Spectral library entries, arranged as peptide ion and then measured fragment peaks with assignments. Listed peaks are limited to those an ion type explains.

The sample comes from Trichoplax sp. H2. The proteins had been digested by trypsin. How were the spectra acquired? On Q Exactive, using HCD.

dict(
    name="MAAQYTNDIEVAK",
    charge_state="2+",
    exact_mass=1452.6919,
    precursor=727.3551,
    mzs=[104.053, 129.102, 136.075, 143.081, 147.112, 175.090, 200.103, 201.125, 203.085, 218.149, 271.138, 274.120, 582.283, 889.454, 1052.516],
    intensities=[23, 24, 20, 11, 29, 62, 47, 14, 100, 57, 17, 50, 15, 54, 73],
    ann=["immonium M", "y1-H2O", "immonium Y", "int AA", "y1", "a2", "int AQ", "y2-NH3", "b2", "y2", "int AAQ", "b3", "y10-NH3(2+)", "y8", "y9"]
)
ID confidence: 0.99

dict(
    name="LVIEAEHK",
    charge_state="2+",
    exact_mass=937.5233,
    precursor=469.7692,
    mzs=[72.081, 84.045, 84.081, 86.097, 102.055, 110.072, 129.102, 130.086, 147.112, 185.165, 213.159, 215.138, 243.134, 266.160, 284.171, 484.250, 613.293, 726.374],
    intensities=[46, 11, 17, 100, 12, 13, 20, 8, 11, 56, 22, 3, 3, 2, 6, 6, 7, 11],
    ann=["immonium V", "immonium E-H2O", "immonium K-NH3", "immonium L/I", "immonium E", "immonium H", "y1-H2O", "y1-NH3", "y1", "a2", "b2", "int IE-CO", "int IE", "y2-H2O", "y2", "y4", "y5", "y6"]
)
ID confidence: 0.99

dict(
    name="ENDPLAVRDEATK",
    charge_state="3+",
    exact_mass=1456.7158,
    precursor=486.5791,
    mzs=[70.066, 72.081, 74.061, 84.045, 84.081, 86.097, 87.056, 88.040, 102.055, 129.102, 130.086, 147.113, 226.083, 227.065, 248.161, 445.242, 448.240, 501.783, 550.309],
    intensities=[100, 25, 13, 38, 63, 63, 4, 4, 14, 88, 34, 48, 20, 3, 4, 23, 3, 15, 26],
    ann=["immonium P", "immonium V", "y1(2+)", "immonium E-H2O", "immonium K-NH3", "immonium L/I", "immonium N", "immonium D", "a1", "y1-H2O", "y1-NH3", "y1", "b2-H2O", "b2-NH3", "y2", "y8(2+)", "y4", "y9(2+)", "y10(2+)"]
)
ID confidence: 0.99